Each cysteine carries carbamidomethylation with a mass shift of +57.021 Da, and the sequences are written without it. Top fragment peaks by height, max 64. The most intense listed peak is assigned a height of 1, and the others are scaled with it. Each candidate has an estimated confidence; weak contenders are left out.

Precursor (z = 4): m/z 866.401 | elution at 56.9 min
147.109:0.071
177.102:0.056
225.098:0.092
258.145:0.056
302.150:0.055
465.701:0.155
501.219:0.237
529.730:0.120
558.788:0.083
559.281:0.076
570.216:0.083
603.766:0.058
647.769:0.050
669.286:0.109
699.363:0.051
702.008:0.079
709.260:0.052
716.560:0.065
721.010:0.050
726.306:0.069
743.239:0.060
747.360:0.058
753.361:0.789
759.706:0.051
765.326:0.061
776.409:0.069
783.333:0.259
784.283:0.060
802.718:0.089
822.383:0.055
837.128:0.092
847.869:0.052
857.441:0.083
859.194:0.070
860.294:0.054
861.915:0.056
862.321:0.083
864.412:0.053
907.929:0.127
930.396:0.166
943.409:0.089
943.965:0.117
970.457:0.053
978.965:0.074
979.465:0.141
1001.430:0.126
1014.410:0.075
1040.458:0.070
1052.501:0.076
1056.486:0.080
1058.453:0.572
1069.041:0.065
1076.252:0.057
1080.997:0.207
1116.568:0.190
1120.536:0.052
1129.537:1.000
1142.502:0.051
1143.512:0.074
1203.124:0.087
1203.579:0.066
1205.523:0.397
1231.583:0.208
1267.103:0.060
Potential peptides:
  HSTDEVGGFAGFPGFAASHCGEKPGGEGPSFLQK, probability 90%
Mods: only the fixed ones | Elemental formula: C153H220N42O49S | Protein's organism: Toxoplasma gondii | Order not shown by the fragments: H1-S2, T3-E5, H19-K23, P24-K34
Fragment annotation:
- b2, 225.098
- y2-NH3, 258.145
- int. GFP, 302.150
- b9++, 465.701
- b10++, 501.219
- b11++, 529.730
- y11++, 558.788
- b5, 570.216
- b6, 669.286
- y20+++, 702.008
- y21+++, 721.010
- b7, 726.306
- y22+++, 753.361
- b8, 783.333
- y16++, 864.412
- y17++, 907.929
- b9, 930.396
- y19-NH3++, 970.457
- y19++, 978.965
- y19++ M+1, 979.465
- b10, 1001.430
- y20++, 1052.501
- b11, 1058.453
- y11, 1116.568
- y22-H2O++, 1120.536
- y22++, 1129.537
- b12, 1205.523
- y24++, 1231.583
- y25++, 1267.103

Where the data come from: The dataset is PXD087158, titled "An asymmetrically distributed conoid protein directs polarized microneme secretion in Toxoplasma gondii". The sample was prepared from Toxoplasma gondii ME49. Sample conditions: extract: streptavidin enrichment of biotinylated proteins, in-gel tryptic digest. Proteolytic enzyme: trypsin.